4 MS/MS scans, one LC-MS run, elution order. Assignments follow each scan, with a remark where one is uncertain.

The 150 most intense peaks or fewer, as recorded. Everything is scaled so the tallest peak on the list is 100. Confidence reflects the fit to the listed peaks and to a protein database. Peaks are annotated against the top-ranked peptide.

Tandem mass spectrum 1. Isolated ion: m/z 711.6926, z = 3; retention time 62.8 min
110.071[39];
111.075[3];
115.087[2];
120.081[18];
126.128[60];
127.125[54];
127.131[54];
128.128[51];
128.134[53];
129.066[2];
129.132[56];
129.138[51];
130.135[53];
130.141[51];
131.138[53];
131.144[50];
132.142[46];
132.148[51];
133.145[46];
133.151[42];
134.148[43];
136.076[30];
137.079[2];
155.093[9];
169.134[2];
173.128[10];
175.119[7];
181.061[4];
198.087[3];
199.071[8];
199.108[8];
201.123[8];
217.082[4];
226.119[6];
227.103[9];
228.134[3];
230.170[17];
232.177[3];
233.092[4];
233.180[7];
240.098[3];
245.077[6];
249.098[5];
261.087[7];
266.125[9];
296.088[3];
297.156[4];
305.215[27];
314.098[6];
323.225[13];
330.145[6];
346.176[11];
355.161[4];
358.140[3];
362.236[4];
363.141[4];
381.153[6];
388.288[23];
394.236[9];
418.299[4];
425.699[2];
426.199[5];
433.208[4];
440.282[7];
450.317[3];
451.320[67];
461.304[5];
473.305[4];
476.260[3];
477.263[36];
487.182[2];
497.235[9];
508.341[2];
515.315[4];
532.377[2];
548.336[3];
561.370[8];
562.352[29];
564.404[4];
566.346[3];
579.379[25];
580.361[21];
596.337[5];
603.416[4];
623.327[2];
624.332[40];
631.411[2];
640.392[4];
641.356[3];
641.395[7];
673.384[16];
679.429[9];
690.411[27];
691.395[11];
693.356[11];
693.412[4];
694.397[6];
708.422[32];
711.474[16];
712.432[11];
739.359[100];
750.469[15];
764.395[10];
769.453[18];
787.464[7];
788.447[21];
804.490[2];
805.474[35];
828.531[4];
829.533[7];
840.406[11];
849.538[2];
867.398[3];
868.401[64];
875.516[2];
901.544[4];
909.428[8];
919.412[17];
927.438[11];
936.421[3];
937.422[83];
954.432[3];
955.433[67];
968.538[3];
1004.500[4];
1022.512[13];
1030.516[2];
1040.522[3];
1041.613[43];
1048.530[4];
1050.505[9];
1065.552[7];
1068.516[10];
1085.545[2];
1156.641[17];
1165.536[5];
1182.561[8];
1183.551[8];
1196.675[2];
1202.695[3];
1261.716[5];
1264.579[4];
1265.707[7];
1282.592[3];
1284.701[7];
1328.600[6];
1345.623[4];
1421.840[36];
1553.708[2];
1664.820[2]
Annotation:
mz,ion
451.320,y1+ +K[TMTpro]
579.379,y2+ +Q
708.422,y3+ +E
805.474,y4+ +P
968.538,y5+ +Y
1065.552,y6+ +N[Ammonia-loss]
362.236,b1+ +[TMTpro]-G
477.263,b2+ +D
624.332,b3+ +F
739.359,b4+ +D
868.401,b5+ +E
955.433,b6+ +S
1068.516,b7+ +L
1165.536,b8+ +N[Ammonia-loss]
1328.600,b9+ +Y
561.370,y2-H2O+
562.352,y2-NH3+
690.411,y3-H2O+
691.395,y3-NH3+
787.464,y4-H2O+
788.447,y4-NH3+
394.236,y4-H2O++
476.260,y5-NH3++
1048.530,y6-NH3+
937.422,b6-H2O+
1050.505,b7-H2O+
596.337,a3+
840.406,a5+
927.438,a6+
1040.522,a7+
173.128,int. SL-CO
199.071,int. ES-H2O
199.108,int. PE-CO
201.123,int. SL
217.082,int. ES
227.103,int. PE
233.092,int. N[Ammonia-loss]Y-CO
245.077,int. DE
261.087,int. N[Ammonia-loss]Y
355.161,int. PEQ
358.140,int. N[Ammonia-loss]YP
487.182,int. N[Ammonia-loss]YPE
120.081,immonium F
136.076,immonium Y
305.215,tag ion
126.128,reporter
127.125,reporter
127.131,reporter
128.128,reporter
128.134,reporter
129.132,reporter
129.138,reporter
130.135,reporter
130.141,reporter
131.138,reporter
131.144,reporter
132.142,reporter
132.148,reporter
133.145,reporter
133.151,reporter
134.148,reporter
137.079,immonium Y isotope
Interpretation: [TMTpro]-GDFDESLN[Ammonia-loss]YPEQK[TMTpro] - 70% / something else - 30%

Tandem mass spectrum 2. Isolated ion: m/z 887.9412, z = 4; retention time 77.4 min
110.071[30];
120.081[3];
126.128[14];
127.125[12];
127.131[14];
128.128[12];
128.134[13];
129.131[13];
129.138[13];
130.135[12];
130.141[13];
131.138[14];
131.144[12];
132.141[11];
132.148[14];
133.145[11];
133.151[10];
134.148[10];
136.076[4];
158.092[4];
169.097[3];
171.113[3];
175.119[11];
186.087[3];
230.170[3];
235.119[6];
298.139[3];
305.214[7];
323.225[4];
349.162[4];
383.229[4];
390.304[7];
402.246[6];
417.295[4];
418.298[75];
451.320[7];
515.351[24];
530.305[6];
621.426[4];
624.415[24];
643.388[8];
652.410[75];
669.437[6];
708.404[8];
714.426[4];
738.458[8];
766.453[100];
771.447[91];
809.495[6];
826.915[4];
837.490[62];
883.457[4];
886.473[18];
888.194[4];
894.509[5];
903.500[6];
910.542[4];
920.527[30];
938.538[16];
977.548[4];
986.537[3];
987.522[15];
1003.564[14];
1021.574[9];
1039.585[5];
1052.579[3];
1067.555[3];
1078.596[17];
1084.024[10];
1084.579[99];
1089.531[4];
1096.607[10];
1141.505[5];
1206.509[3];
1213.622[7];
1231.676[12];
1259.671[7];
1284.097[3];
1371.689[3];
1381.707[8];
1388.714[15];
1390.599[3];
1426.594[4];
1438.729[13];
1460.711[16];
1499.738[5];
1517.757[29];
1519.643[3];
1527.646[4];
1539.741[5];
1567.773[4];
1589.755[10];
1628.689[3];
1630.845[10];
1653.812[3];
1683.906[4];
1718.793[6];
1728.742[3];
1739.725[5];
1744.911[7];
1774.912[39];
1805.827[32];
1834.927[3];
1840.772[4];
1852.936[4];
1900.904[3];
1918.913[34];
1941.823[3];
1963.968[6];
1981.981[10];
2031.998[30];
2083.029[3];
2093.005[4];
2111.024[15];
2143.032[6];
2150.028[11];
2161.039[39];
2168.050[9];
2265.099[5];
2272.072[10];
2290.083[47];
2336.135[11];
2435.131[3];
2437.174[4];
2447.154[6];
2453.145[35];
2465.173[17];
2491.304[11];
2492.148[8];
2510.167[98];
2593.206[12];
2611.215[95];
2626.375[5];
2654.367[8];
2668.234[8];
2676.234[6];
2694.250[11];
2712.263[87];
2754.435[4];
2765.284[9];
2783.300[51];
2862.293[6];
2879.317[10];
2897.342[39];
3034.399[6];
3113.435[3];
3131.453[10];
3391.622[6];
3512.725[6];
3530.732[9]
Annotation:
mz,ion
175.119,y1+ +R
402.246,y4+ +GGL
530.305,y5+ +Q
643.388,y6+ +L
714.426,y7+ +A
771.447,y8+ +G
987.522,y10+ +TD
1084.579,y11+ +P
1213.622,y12+ +E
1381.707,y14+ +PA
1438.729,y15+ +G
1567.773,y16+ +E
1718.793,y17+ +E[Cation:Na]
1805.827,y18+ +S
1918.913,y19+ +L
2031.998,y20+ +L
2161.039,y21+ +E
2290.083,y22+ +E
2453.145,y23+ +Y
2510.167,y24+ +G
2611.215,y25+ +T
2712.263,y26+ +T
2783.300,y27+ +A
2897.342,y28+ +N
3034.399,y29+ +H
3131.453,y30+ +P
418.298,b1+ +[TMTpro]-L
515.351,b2+ +P
652.410,b3+ +H
766.453,b4+ +N
837.490,b5+ +A
938.538,b6+ +T
1039.585,b7+ +T
1096.607,b8+ +G
1259.671,b9+ +Y
1388.714,b10+ +E
1517.757,b11+ +E
1630.845,b12+ +L
1981.981,b15+ +LSE[Cation:Na]
2111.024,b16+ +E
2168.050,b17+ +G
2265.099,b18+ +P
2336.135,b19+ +A
2465.173,b20+ +E
158.092,y1-NH3+
1067.555,y11-NH3+
1900.904,y19-H2O+
2143.032,y21-H2O+
2272.072,y22-H2O+
2435.131,y23-H2O+
2492.148,y24-H2O+
2593.206,y25-H2O+
2694.250,y26-H2O+
2765.284,y27-H2O+
2879.317,y28-H2O+
3113.435,y30-H2O+
920.527,b6-H2O+
1021.574,b7-H2O+
1078.596,b8-H2O+
1371.689,b10-NH3+
1499.738,b11-H2O+
1963.968,b15-H2O+
2093.005,b16-H2O+
2150.028,b17-H2O+
2447.154,b20-H2O+
390.304,a1+
624.415,a3+
738.458,a4+
809.495,a5+
910.542,a6+
1231.676,a9+
2083.029,a16+
2437.174,a20+
169.097,int. PA
171.113,int. GL
186.087,int. NA
235.119,int. PH
298.139,int. PAE
349.162,int. PHN
110.071,immonium H
136.076,immonium Y
305.214,tag ion
126.128,reporter
127.125,reporter
127.131,reporter
128.128,reporter
128.134,reporter
129.131,reporter
129.138,reporter
130.135,reporter
130.141,reporter
131.138,reporter
131.144,reporter
132.141,reporter
132.148,reporter
133.145,reporter
133.151,reporter
134.148,reporter
Interpretation: [TMTpro]-LPHNATTGYEELLSEEGPAEPTDGALQGGLR with a sodium ion in place of a proton (+21.982 Da); the site is not settled - 90%

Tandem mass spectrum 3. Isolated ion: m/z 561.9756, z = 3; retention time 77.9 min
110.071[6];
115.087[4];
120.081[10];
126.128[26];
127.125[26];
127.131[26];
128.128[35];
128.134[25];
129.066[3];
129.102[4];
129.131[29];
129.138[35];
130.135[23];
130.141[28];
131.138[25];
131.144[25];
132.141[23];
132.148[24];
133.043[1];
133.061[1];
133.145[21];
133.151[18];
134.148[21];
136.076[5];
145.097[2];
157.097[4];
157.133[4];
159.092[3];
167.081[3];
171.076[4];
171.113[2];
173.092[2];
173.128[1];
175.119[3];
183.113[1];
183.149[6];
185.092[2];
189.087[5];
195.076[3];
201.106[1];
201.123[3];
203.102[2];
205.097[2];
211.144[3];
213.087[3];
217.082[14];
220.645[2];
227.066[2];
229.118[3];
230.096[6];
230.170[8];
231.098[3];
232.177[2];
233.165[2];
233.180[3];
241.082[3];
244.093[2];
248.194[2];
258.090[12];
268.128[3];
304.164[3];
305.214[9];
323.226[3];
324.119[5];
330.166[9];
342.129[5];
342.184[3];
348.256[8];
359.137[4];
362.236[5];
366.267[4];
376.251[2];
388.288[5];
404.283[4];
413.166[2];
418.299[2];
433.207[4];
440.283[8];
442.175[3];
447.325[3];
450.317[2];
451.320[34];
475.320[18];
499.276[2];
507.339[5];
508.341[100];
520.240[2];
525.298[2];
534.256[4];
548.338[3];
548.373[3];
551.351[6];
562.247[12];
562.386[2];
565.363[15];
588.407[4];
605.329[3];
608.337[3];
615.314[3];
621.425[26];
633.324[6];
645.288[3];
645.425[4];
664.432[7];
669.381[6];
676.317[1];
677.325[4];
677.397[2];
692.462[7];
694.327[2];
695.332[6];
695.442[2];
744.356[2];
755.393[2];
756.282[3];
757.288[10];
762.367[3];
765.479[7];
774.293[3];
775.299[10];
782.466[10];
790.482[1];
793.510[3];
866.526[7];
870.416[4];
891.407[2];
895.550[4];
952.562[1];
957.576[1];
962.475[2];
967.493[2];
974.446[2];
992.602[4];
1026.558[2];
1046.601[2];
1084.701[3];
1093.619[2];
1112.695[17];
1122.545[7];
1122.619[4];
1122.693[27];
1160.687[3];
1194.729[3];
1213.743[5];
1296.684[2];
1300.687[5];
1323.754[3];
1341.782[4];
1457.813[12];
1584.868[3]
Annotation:
mz,ion
451.320,y1+ +K[TMTpro]
508.341,y2+ +G
621.425,y3+ +I
692.462,y4+ +A
793.510,y5+ +T
217.082,b2+ +TD
330.166,b3+ +I
534.256,b5+ +FG
633.324,b6+ +V
762.367,b7+ +E
891.407,b8+ +E
615.314,b6-H2O+
744.356,b7-H2O+
974.446,b9-H2O+
189.087,a2+
605.329,a6+
304.164,int. FGV
433.207,int. DIFG
120.081,immonium F
305.214,tag ion
126.128,reporter
127.125,reporter
127.131,reporter
128.128,reporter
128.134,reporter
129.131,reporter
129.138,reporter
130.135,reporter
130.141,reporter
131.138,reporter
131.144,reporter
132.141,reporter
132.148,reporter
133.145,reporter
133.151,reporter
134.148,reporter
Interpretation: TDIFGVEETAIGK[TMTpro] - 99%

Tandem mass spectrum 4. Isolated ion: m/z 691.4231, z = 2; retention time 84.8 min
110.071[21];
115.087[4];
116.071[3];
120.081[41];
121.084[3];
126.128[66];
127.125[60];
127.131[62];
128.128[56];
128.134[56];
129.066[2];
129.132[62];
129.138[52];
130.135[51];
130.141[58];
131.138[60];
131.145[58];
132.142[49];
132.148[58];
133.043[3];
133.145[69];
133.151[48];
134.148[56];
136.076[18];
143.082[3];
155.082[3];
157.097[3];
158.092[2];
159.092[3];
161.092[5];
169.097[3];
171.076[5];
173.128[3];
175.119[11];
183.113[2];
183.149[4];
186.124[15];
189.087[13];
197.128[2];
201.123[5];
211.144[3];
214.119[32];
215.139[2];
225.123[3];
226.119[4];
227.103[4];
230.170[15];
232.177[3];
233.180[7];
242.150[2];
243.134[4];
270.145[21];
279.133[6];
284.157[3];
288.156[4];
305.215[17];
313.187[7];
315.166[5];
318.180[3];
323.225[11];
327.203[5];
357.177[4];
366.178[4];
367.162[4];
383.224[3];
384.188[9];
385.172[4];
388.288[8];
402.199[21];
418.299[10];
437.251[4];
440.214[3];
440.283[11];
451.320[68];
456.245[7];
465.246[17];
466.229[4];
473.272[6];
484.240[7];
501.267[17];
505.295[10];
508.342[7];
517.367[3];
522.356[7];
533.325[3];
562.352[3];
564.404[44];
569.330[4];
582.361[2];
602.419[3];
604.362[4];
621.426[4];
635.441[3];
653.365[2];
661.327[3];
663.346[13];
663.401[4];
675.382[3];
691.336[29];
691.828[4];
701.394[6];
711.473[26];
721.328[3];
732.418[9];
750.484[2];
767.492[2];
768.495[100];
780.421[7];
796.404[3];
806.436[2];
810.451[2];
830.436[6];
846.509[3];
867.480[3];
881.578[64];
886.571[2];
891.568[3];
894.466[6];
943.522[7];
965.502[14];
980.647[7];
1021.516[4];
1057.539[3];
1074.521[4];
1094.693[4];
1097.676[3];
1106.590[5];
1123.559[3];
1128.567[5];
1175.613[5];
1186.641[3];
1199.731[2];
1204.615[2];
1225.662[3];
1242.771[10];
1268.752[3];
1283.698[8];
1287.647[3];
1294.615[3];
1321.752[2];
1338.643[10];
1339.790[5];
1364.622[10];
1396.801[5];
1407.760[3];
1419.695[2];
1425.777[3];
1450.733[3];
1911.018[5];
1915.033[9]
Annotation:
mz,ion
451.320,y1+ +K[TMTpro]
564.404,y2+ +L
711.473,y3+ +F
768.495,y4+ +G
881.578,y5+ +L
980.647,y6+ +V
1094.693,y7+ +N
189.087,b2+ +ST
288.156,b3+ +V
402.199,b4+ +N
501.267,b5+ +V
750.484,y4-H2O+
171.076,b2-H2O+
270.145,b3-H2O+
384.188,b4-H2O+
385.172,b4-NH3+
484.240,b5-NH3+
653.365,b7-H2O+
161.092,a2+
473.272,a5+
173.128,int. TV-CO
183.113,int. TV-H2O
186.124,int. VN-CO
201.123,int. TV
214.119,int. VN
313.187,int. VNV
315.166,int. TVN
318.180,int. LGF
327.203,int. NVL
120.081,immonium F
305.215,tag ion
126.128,reporter
127.125,reporter
127.131,reporter
128.128,reporter
128.134,reporter
129.132,reporter
129.138,reporter
130.135,reporter
130.141,reporter
131.138,reporter
131.145,reporter
132.142,reporter
132.148,reporter
133.145,reporter
133.151,reporter
134.148,reporter
121.084,immonium F isotope
Interpretation: STVNVLGFLK[TMTpro] - 99%

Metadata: The sample under study is from Rattus norvegicus. Sample conditions: material: hippocampus; time: young adult (8 weeks old at start); tmt mix: ethanol gavage and water gavage rats; fraction: 14. Cleaved with trypsin. Run on Q Exactive HF.